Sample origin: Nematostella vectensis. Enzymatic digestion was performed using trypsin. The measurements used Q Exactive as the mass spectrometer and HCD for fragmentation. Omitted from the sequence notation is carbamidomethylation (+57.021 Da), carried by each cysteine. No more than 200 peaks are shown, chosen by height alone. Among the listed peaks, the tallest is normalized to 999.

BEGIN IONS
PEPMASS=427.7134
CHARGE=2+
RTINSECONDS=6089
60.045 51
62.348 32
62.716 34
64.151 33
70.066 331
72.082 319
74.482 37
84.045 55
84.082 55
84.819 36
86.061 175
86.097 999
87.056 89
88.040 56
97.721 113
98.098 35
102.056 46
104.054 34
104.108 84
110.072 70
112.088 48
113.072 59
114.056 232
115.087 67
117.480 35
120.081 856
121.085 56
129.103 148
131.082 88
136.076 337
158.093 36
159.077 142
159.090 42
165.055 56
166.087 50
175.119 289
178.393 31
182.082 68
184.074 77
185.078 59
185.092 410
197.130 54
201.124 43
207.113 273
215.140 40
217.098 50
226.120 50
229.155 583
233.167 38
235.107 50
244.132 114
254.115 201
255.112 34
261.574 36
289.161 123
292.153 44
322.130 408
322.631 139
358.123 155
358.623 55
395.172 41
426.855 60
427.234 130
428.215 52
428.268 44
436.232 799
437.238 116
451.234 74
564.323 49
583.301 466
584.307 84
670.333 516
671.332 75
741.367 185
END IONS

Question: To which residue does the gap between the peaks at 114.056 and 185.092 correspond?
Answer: The gap equals 71.036 and corresponds to alanine (A), which has a residue mass of 71.037.

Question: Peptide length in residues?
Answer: The peptide is 7 residues long.

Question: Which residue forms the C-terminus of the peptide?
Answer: Arginine, symbol R.

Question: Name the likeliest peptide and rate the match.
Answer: {"[+42.0106]-AASFFNR": 0.99}

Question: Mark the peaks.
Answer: 175.12 -> y1 | 289.16 -> y2 | 436.23 -> y3 | 583.30 -> y4 | 292.15 -> y4^2+ | 670.33 -> y5 | 741.37 -> y6 | 114.06 -> b1 | 185.09 -> b2 | 158.09 -> y1-17 | 254.12 -> b3-18 | 86.06 -> a1 | 244.13 -> a3 | 131.08 -> internal-AS-28 | 159.08 -> internal-AS | 207.11 -> internal-SF-28 | 217.10 -> internal-SF-18 | 235.11 -> internal-SF | 60.05 -> S immonium | 87.06 -> N immonium | 112.09 -> R-17 immonium | 120.08 -> F immonium | 121.09 -> F immonium isotope | 437.24 -> y3 isotope | 584.31 -> y4 isotope | 671.33 -> y5 isotope

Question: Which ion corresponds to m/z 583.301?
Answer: m/z 583.301 represents y4, namely the last 4 residues (FFNR), charge 1+.

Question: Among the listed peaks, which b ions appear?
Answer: b1 and b2.